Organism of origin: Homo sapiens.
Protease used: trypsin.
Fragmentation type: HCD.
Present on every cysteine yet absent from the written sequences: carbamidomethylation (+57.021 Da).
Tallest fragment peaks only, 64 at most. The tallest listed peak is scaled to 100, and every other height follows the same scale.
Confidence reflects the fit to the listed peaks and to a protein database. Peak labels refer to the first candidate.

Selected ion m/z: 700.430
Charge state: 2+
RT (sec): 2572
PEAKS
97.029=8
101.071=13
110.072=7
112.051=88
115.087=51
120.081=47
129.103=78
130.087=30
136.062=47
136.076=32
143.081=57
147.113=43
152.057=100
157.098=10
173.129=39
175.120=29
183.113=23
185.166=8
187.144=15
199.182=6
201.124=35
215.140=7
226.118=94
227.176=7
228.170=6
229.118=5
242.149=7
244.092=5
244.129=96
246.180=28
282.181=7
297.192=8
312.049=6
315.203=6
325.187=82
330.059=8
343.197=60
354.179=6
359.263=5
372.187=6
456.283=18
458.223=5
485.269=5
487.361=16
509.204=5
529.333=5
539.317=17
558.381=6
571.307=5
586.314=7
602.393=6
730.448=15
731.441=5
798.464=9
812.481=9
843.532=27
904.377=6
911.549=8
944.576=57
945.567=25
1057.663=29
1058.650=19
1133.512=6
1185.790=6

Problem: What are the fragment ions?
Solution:
* 101.071 = imm(Q)
* 115.087 = a1
* 129.103 = y1-H2O
* 130.087 = y1-NH3
* 143.081 = b1
* 147.113 = y1
* 173.129 = internal TV-CO
* 183.113 = internal TV-H2O
* 187.144 = internal LT-CO
* 201.124 = internal TV
* 215.140 = internal LT
* 226.118 = b2-H2O
* 228.170 = y2-H2O
* 242.149 = internal LQ
* 244.092 = internal QD
* 244.129 = b2
* 246.180 = y2
* 315.203 = a3
* 325.187 = b3-H2O
* 343.197 = b3
* 359.263 = y3
* 372.187 = internal QDK
* 456.283 = b4
* 458.223 = internal TLQD
* 485.269 = internal LQDK
* 487.361 = y4
* 529.333 = y9 2+
* 539.317 = b5-H2O
* 602.393 = y5
* 730.448 = y6
* 798.464 = b7
* 843.532 = y7
* 944.576 = y8
* 1057.663 = y9

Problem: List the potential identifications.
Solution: (carb)-VTVLTLQDKIVK
Confidence: confident

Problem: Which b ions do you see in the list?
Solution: b1, b2, b3, b4 and b7.

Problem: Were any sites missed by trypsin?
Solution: The sequence shows 1: after K9.

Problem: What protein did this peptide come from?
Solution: SUMO-activating enzyme subunit 2 (UBA2, Q9UBT2), residues 459 to 470.